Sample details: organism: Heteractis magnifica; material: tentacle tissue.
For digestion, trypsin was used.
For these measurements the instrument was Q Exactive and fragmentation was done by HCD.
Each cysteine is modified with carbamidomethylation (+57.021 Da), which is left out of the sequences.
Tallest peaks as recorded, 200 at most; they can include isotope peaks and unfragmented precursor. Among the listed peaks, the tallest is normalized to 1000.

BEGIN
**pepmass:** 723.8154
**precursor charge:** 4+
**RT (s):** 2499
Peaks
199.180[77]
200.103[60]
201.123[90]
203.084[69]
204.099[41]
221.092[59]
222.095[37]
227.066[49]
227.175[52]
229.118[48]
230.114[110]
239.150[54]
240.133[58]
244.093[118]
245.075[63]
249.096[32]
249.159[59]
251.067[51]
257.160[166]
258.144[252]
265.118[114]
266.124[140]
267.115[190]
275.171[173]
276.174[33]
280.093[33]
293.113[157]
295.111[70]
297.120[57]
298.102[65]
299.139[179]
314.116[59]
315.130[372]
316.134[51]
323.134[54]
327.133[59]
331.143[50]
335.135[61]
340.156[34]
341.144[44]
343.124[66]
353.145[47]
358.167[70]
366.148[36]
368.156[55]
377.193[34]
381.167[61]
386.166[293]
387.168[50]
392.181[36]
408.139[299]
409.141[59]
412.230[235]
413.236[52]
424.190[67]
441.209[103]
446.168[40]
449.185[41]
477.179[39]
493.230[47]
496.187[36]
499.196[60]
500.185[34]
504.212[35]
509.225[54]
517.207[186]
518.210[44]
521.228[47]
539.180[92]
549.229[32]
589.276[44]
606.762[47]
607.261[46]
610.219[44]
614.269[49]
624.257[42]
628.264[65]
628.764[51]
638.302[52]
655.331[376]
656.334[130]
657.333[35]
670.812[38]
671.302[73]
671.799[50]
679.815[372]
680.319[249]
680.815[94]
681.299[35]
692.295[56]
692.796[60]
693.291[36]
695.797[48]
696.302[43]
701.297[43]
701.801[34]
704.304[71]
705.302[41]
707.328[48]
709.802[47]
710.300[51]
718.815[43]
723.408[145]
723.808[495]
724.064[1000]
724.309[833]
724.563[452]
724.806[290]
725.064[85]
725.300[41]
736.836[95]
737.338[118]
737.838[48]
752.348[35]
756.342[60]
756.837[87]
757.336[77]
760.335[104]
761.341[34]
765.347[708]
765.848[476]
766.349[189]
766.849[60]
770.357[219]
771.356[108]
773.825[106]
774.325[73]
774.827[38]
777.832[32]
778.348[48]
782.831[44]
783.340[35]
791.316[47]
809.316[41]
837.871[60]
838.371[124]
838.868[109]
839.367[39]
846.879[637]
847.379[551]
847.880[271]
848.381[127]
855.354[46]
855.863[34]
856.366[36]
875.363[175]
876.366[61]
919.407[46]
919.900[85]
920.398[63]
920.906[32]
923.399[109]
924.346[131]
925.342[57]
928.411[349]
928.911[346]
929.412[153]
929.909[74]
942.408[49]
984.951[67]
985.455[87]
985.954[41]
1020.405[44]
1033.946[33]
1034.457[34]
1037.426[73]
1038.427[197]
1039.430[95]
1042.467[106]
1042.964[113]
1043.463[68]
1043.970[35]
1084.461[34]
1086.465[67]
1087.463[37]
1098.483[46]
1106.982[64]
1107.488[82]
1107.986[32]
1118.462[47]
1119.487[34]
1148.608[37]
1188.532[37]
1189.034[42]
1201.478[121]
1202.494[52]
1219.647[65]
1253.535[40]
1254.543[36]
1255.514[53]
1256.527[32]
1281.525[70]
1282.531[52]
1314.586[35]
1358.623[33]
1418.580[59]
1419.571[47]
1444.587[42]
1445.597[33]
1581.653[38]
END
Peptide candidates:
1. ADQAMYEDLYYGNPYRGDN(deam)GWHQK - 0.99
Formula: C128H174N34O42S; Calculated mass: 2891.2246 Da; Error: +2.7 ppm; Matched intensity: 74%; Bonds covered: 16 of 23; Order not shown by the fragments: A1-Q3, P14-R16, G17-D18, G20-W21, Q23-K24
Ions assigned: y2 at 275.171 | y3 at 412.230 | y5 at 655.331 | y6 at 770.357 | y8 at 942.408 | y11 at 1358.623 | y11(2+) at 679.815 | y12(2+) at 736.836 | y13(2+) at 765.347 | y14(2+) at 846.879 | y15(2+) at 928.411 | y16(2+) at 984.951 | y17(2+) at 1042.467 | y18(2+) at 1106.982 | b3 at 315.130 | b4 at 386.166 | b5 at 517.207 | b7 at 809.316 | b8 at 924.346 | b9 at 1037.426 | y2-18 at 257.160 | y2-17 at 258.144 | y5-17 at 638.302 | y11-18(2+) at 670.812 | y11-17(2+) at 671.302 | y13-18(2+) at 756.342 | y13-17(2+) at 756.837 | y14-18(2+) at 837.871 | y14-17(2+) at 838.371 | y15-18(2+) at 919.407 | y15-17(2+) at 919.900 | y17-17(2+) at 1033.946 | y18-17(2+) at 1098.483 | b3-18 at 297.120 | b3-17 at 298.102 | b4-18 at 368.156 | b5-18 at 499.196 | b5-17 at 500.185 | b9-17 at 1020.405 | p(4+) at 723.808 | QA internal at 200.103 | DL-28 internal at 201.123 | AM internal at 203.084 | YG internal at 221.092 | ED-18 internal at 227.066 | DL internal at 229.118 | DQ internal at 244.093 | ED internal at 245.075 | YE-28 internal at 265.118 | HQ internal at 266.124 | MY-28 internal at 267.115 | YE internal at 293.113 | MY internal at 295.111 | YY-28 internal at 299.139 | YY internal at 327.133 | QAM internal at 331.143 | YGN internal at 335.135 | AMY internal at 366.148 | YRG internal at 377.193 | GWH internal at 381.167 | DLY internal at 392.181 | YED internal at 408.139 | DQAM internal at 446.168 | GWHQ internal at 509.225 | YEDL internal at 521.228 | MYED internal at 539.180 | PYRGD internal at 589.276 | PYRGDN(deam) internal at 704.304 | y2 M+1 at 276.174 | b3 M+1 at 316.134 | b4 M+1 at 387.168 | YED internal M+1 at 409.141 | y3 M+1 at 413.236 | b5 M+1 at 518.210 | y5 M+1 at 656.334 | y5 M+2 at 657.333 | y11-17(2+) M+1 at 671.799 | y11(2+) M+1 at 680.319 | y11(2+) M+2 at 680.815 | PYRGDN(deam) internal M+1 at 705.302 | p(4+) M+1 at 724.064 | p(4+) M+2 at 724.309 | p(4+) M+3 at 724.563 | y12(2+) M+1 at 737.338 | y12(2+) M+2 at 737.838 | y13-17(2+) M+1 at 757.336 | y13(2+) M+1 at 765.848 | y13(2+) M+2 at 766.349 | y13(2+) M+3 at 766.849 | y6 M+1 at 771.356 | y14-17(2+) M+1 at 838.868 | y14-17(2+) M+2 at 839.367 | y14(2+) M+1 at 847.379 | y14(2+) M+2 at 847.880 | y14(2+) M+3 at 848.381 | y15-17(2+) M+1 at 920.398 | y15-17(2+) M+2 at 920.906 | b8 M+1 at 925.342 | y15(2+) M+1 at 928.911 | y15(2+) M+2 at 929.412 | y15(2+) M+3 at 929.909 | y16(2+) M+1 at 985.455 | y16(2+) M+2 at 985.954 | y17(2+) M+1 at 1042.964 | y17(2+) M+2 at 1043.463 | y17(2+) M+3 at 1043.970 | y18(2+) M+1 at 1107.488 | y18(2+) M+2 at 1107.986